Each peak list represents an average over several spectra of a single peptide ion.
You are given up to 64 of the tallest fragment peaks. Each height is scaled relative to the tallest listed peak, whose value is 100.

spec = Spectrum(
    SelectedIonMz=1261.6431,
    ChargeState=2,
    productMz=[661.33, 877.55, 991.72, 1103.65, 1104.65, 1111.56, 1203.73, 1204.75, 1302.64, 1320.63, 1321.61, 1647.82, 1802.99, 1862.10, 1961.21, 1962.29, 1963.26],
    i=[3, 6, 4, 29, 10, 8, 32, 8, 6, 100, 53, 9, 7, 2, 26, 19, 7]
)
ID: [+304.2054]-AADSAGVNIVPISFGSAGEDGQR
Probability: 60%
Other possibilities: none
Fragment assignments:
661.33 y6
1320.63 y13
1802.99 y18
1961.21 y20
1103.65 b9
1862.10 b17
1302.64 y13-H2O
1104.65 b9 13C
1321.61 y13 13C
1962.29 y20 13C

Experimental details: Sample organism: Arabidopsis thaliana. The spectra were recorded with CID fragmentation. MS2 resolution: low (0.5 m/z tolerance).